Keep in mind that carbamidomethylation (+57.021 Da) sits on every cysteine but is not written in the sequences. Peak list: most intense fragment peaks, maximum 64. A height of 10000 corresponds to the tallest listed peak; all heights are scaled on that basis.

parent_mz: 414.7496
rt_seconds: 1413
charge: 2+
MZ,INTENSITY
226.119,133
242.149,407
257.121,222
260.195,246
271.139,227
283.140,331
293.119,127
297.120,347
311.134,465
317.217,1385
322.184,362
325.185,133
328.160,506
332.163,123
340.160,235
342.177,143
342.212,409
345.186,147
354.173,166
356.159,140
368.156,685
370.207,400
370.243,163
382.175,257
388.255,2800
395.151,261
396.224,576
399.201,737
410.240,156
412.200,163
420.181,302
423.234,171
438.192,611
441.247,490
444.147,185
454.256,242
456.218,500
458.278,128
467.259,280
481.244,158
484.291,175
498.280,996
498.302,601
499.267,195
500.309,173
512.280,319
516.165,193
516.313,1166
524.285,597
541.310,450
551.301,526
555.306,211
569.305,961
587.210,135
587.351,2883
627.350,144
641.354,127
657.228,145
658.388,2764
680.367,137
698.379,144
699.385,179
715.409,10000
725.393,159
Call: LGAAQAGLK
Confidence: near certain, 99%
Modifications: none; Calculated mass: 827.4865 Da; Mass error: -2.2 ppm; Matched intensity: 66%; Bonds covered: 7 of 8; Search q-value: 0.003; From protein: Succinate dehydrogenase flavoprotein subunit (CCNA_03642, A0A0H3CCQ9); Position in protein: 27-35; Neutral mass: 827.485 Da; Termini: one end was not made by the enzyme
Peaks accounted for: y8 = 715.409; y6 = 587.351; y4 = 388.255; y7 = 658.388; y3 = 317.217; y5 = 516.313; b7 = 569.305; int GAAQ = 328.160; b5 = 441.247; a7 = 541.310; b3 = 242.149; int QAGL = 370.207; b6 = 512.280; y2 = 260.195; int AAQ = 271.139; a6 = 484.291; b5-H2O = 423.234; y4-H2O = 370.243; y8-NH3 = 698.379; int AAQA = 342.177

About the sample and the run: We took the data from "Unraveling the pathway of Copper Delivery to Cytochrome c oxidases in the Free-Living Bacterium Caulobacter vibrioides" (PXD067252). Species: Caulobacter vibrioides NA1000. The sample: strain: NA1000; material: whole cells. The protease used was trypsin. Instrument for these spectra: timsTOF Pro.